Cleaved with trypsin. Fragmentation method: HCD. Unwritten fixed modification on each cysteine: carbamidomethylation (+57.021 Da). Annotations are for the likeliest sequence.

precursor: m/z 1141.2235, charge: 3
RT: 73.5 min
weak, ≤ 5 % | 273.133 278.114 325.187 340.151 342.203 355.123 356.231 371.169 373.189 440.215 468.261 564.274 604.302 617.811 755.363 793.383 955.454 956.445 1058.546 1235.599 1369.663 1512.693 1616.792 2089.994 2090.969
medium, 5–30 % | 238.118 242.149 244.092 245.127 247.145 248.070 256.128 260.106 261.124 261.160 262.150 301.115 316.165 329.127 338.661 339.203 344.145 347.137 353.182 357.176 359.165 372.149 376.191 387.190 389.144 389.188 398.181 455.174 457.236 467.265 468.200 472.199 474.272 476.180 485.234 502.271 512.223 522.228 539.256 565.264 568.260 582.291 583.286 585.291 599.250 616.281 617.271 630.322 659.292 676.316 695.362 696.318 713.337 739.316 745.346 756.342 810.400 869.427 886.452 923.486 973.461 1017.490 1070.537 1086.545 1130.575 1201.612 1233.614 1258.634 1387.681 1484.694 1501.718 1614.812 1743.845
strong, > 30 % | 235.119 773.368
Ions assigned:
235.119,internal PH
242.149,internal QL
244.092,internal QD
245.127,y2-NH3
247.145,internal FV
248.070,internal SC
260.106,internal CV
261.124,b2
261.160,internal LF
262.150,y2
278.114,internal YN
301.115,internal NEG
329.127,internal VSC-H2O
338.661,y5^2
339.203,internal PQL
342.203,internal LDL
344.145,internal DLD
347.137,internal VSC
357.176,internal LQD
359.165,y3-NH3
371.169,b3-H2O
372.149,internal NEGA
373.189,internal GALM
376.191,y3
387.190,y6^2
398.181,internal PHY
476.180,internal SCVE
485.234,b4-NH3
512.223,internal PHYN
522.228,y4-NH3
539.256,y4
582.291,internal PQLQD
630.322,b5
659.292,y5-NH3
676.316,y5
745.346,b6
755.363,y6-H2O
756.342,y6-NH3
773.368,y6
869.427,y7-NH3
886.452,y7
955.454,b8-H2O
973.461,b8
1017.490,y8
1058.546,a9
1086.545,b9
1130.575,y9
1201.612,y10
1233.614,b10
1258.634,y11
1369.663,y12-H2O
1387.681,y12
1484.694,y13-NH3
1501.718,y13
1614.812,y14
1743.845,y15
2089.994,y18
Best match: YPQLQDLDLFVSCVEINEGALMLPHYNSR [99%]
Modified residues: only the fixed ones; Monoisotopic mass: 3420.6482 Da; Share of listed intensity explained: 73%; Bond coverage: 21 of 28